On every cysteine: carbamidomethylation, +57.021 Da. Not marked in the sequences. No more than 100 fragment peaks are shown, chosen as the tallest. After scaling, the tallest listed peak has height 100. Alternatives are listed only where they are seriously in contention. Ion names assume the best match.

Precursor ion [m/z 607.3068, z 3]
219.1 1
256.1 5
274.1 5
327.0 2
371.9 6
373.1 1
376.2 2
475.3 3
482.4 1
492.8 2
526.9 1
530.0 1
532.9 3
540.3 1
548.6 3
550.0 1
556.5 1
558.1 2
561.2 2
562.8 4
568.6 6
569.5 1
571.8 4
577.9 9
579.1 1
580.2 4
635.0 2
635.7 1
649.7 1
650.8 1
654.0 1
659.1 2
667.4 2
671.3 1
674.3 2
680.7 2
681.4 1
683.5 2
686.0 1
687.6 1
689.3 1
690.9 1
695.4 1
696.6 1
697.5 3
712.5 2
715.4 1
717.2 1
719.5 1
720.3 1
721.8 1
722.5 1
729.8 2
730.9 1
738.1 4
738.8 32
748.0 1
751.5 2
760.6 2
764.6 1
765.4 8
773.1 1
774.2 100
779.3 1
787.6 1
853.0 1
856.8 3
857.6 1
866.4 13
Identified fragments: 274.1 is y3 +PSA | 738.8 is b13 2+ | 866.4 is b16 2+ +APS | 577.9 is b16 3+ | 256.1 is y3-H2O | 774.2 is b14 2+ or y8
Putative IDs:
#1 DMIKIMSQVRASDAPSA (99%)
PTMs: none; Calculated monoisotopic mass: 1818.8968 Da; Explained intensity: 57%; Backbone bonds with an ion: 3 of 16; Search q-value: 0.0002; From protein: Homoserine dehydrogenase (hom6, O94671); Organism: Schizosaccharomyces pombe; Residues the ladder does not order: D1-D13, P15-S16

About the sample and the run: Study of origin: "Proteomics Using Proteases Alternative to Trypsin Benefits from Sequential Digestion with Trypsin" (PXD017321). In terms of species, the sample is from Schizosaccharomyces pombe OY26. Sample conditions: strain: oy26; material: whole cell lysate; extract: in-gel digest with AspN. Protease used: Asp-N. Instrument = LTQ Orbitrap Elite; fragmentation = CID. Fragment m/z values are accurate only to about 0.5.